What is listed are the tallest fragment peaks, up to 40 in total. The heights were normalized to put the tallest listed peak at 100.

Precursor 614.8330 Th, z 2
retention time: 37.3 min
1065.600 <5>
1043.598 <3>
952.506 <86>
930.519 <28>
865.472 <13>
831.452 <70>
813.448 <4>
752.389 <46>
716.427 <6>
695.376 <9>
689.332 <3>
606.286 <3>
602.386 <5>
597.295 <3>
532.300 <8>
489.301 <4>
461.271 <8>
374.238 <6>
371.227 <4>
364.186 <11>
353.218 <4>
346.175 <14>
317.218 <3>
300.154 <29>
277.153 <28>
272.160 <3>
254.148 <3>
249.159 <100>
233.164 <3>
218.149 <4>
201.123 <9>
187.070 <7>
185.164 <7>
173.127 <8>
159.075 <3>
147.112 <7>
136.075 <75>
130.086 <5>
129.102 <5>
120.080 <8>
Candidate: YISLGYASGAVK
How sure: 0.98
PTMs: none
Precursor error: +1.2 ppm
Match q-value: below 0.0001
Taxon: Caenorhabditis elegans
Stretches of unproven order: A10-V11
What each peak is: 129.102 (y1-H2O) | 130.086 (y1-NH3) | 136.075 (immonium Y) | 147.112 (y1) | 159.075 (internal AS) | 173.127 (internal IS-CO) | 201.123 (internal IS) | 249.159 (a2) | 277.153 (b2) | 317.218 (y3) | 346.175 (b3-H2O) | 364.186 (b3) | 371.227 (internal ISLG) | 374.238 (y4) | 461.271 (y5) | 532.300 (y6) | 695.376 (y7) | 752.389 (y8) | 865.472 (y9) | 952.506 (y10) | 1065.600 (y11)

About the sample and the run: Organism of origin: Caenorhabditis elegans. Recorded for this sample: material: embryos; treatment: heat stress (26 °C); extract: GFP-Trap immunoprecipitation. Proteins were digested with trypsin. Run on Orbitrap Exploris 480, fragmented with HCD.